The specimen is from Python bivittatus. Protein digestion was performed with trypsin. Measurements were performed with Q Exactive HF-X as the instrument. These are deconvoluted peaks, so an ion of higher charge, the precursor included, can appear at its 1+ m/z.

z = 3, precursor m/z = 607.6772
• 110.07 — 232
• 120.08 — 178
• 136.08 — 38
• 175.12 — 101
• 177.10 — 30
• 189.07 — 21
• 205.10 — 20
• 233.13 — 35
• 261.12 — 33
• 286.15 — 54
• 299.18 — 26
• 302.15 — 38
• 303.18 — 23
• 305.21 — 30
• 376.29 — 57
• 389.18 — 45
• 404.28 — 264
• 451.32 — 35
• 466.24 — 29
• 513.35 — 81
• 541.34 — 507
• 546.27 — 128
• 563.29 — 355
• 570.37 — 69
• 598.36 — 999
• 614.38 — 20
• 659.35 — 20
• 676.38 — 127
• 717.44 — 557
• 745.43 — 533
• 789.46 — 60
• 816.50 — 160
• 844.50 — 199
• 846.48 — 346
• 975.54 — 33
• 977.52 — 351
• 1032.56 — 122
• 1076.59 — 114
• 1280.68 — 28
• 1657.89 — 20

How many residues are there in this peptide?
13 residues in total.

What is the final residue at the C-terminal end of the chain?
R, arginine.

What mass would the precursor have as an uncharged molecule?
Multiplying (m/z − 1.00728) by 3 gives a neutral mass of 1820.010 Da.

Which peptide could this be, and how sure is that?
1. (tmtpro)-VHGFVMGLLPYQR | 99%

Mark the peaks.
110.07 [imm H], 120.08 [imm F], 136.08 [imm Y], 175.12 [y1], 177.10 [internal GF-CO], 189.07 [internal MG], 205.10 [internal GF], 233.13 [internal PY-CO], 261.12 [internal PY], 286.15 [y2-NH3], 302.15 [internal MGL], 303.18 [y2], 305.21 [whole tag], 376.29 [a1], 389.18 [internal PYQ], 404.28 [b1], 466.24 [y3], 513.35 [a2], 541.34 [b2], 546.27 [y4-NH3], 563.29 [y4], 570.37 [a3], 598.36 [b3], 659.35 [y5-NH3], 676.38 [y5], 717.44 [a4], 745.43 [b4], 789.46 [y6], 816.50 [a5], 844.50 [b5], 846.48 [y7], 975.54 [b6], 977.52 [y8], 1032.56 [b7], 1076.59 [y9], 1280.68 [y11]

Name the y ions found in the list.
y1, y2, y3, y4, y5, y6, y7, y8, y9 and y11.

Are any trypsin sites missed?
No, none.

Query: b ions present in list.
b1, b2, b3, b4, b5, b6 and b7.

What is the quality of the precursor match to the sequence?
The error is +0.3 ppm relative to the theoretical m/z of 607.6770.